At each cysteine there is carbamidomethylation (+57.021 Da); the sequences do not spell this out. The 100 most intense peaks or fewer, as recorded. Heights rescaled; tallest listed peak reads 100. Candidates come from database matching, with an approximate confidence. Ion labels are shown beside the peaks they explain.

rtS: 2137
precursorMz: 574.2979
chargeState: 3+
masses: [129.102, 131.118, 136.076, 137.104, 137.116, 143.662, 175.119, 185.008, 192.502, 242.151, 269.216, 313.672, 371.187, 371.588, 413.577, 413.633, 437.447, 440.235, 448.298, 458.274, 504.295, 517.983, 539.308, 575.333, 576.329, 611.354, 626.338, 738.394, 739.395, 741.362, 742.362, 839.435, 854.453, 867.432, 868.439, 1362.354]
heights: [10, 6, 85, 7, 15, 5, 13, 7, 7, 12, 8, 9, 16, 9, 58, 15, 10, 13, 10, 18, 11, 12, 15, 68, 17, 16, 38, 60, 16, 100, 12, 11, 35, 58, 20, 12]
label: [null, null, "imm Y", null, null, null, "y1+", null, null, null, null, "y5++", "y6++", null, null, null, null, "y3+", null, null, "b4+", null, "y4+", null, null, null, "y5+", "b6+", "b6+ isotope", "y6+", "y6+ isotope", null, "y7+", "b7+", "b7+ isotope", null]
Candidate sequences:
1. RAYIAYELN(+0.98)SVQHR (99%)
Calculated monoisotopic mass: 1719.8693 Da | Error: +1.5 ppm | Protein: Acetyl-CoA carboxylase 1 (ACACA, Q13085) | Taxon: Homo sapiens | Measured neutral mass: 1719.872 Da | Order not shown by the fragments: R1-I4, A5-Y6, Q12-H13

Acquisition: Biological source: Homo sapiens. The study profiles proteins AMPylated by the human Fic enzyme HYPE in mammalian cell lysate using chemoproteomic ATP analogue probes and quantitative mass spectrometry. Runs compare lysates treated with different enzyme forms, probe against natural ATP, and titration series of ATP competitor and dilution. Conditions of this sample: method: LC-MS/MS Q Exactive. Proteolysis: trypsin. Ion dissociation was performed by HCD.